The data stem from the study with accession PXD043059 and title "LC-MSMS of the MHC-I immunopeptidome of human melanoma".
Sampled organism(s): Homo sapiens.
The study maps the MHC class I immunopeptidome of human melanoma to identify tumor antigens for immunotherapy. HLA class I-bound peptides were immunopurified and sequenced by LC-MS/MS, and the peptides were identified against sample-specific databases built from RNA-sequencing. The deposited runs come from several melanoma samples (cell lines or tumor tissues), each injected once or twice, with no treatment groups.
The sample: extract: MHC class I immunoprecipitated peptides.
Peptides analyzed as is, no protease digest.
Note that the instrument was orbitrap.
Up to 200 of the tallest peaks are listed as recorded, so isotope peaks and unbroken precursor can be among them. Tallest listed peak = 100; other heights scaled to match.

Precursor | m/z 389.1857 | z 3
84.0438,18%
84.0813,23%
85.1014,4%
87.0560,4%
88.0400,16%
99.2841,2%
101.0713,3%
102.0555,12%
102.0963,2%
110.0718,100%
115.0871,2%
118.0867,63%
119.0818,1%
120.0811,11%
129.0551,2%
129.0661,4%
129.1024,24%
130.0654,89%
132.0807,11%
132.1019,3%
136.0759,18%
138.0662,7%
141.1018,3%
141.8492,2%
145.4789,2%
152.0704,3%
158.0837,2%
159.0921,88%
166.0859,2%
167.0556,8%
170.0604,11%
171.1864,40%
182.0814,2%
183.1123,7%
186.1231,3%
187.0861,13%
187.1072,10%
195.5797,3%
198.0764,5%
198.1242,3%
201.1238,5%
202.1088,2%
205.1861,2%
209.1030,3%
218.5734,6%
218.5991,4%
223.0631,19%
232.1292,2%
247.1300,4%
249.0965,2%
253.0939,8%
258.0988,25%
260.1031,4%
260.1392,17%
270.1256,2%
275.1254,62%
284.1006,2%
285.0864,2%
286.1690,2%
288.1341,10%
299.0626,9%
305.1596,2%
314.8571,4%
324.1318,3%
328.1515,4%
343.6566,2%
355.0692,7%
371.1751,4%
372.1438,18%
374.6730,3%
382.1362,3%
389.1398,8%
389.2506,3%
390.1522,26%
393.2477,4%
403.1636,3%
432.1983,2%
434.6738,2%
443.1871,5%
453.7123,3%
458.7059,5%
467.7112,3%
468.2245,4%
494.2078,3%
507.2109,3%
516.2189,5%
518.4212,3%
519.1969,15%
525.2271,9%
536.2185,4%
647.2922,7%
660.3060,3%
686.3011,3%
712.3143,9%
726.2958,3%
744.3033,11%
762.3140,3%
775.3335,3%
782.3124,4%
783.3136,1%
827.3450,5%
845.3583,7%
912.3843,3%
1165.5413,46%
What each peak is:
  118.0867 y1
  232.1292 y2
  275.1254 b2
  138.0662 b2++
  195.5797 b3++
  519.1969 b4
  260.1031 b4++
  647.2922 b5
  374.6730 b6++
  467.7112 b7++
  372.1438 b3-H2O
  458.7059 b7-H2O++
  516.2189 b8-NH3++
  247.1300 a2
  1165.5413 precursor
  382.1362 HDE internal
  84.0438 imm E-H2O
  84.0813 imm K-NH3
  87.0560 imm N
  88.0400 imm D
  102.0555 imm E
  110.0718 imm H
  159.0921 imm W
Best hit: HHDEKTWNV
Match confidence: 0.99
Matched intensity: 47% | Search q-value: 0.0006 | Protein: Phosphatidylinositol 3-kinase regulatory subunit alpha (PIK3R1, P27986) | Position in protein: 618-626 | Measured neutral mass: 1164.535 Da